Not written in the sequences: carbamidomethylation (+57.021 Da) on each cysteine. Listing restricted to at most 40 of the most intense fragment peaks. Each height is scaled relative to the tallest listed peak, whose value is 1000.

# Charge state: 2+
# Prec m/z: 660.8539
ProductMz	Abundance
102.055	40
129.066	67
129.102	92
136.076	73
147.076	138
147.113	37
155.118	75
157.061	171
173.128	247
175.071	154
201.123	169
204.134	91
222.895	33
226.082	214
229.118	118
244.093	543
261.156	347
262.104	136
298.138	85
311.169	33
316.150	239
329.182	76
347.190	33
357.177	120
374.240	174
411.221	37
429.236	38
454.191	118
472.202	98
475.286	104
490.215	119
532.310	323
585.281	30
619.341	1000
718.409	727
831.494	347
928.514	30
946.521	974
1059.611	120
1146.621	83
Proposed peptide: SSSIDLVSGTLGGK [near certain]
Modifications: none
Theoretical neutral mass: 1319.6933 Da
Matched intensity: 89%
Neutral mass: 1319.693 Da
Annotation: 129.102 is y1-H2O, 147.076 is a2, 147.113 is y1, 157.061 is b2-H2O, 173.128 is int. SI-CO, 175.071 is b2, 201.123 is int. SI, 204.134 is y2, 229.118 is int. ID, 244.093 is b3-H2O, 261.156 is y3, 262.104 is b3, 298.138 is int. SID-H2O, 316.150 is int. SID, 329.182 is int. GTLG, 357.177 is b4-H2O, 374.240 is y4, 429.236 is int. SIDL, 472.202 is b5-H2O, 475.286 is y5, 490.215 is b5, 532.310 is y6, 619.341 is y7, 718.409 is y8, 831.494 is y9, 928.514 is y10-H2O, 946.521 is y10, 1059.611 is y11

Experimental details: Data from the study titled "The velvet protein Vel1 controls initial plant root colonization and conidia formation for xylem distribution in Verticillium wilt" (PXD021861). Taxon: Verticillium dahliae JR2. Experimental condition: strain: JR2; material: mycelium; medium: potato dextrose medium; time: 72 h growth; extract: GFP-Trap affinity pull-down. Proteins were proteolysed with trypsin. Acquisition was done on Q Exactive HF. Charge deconvolution was applied to those fragments whose charge was readable.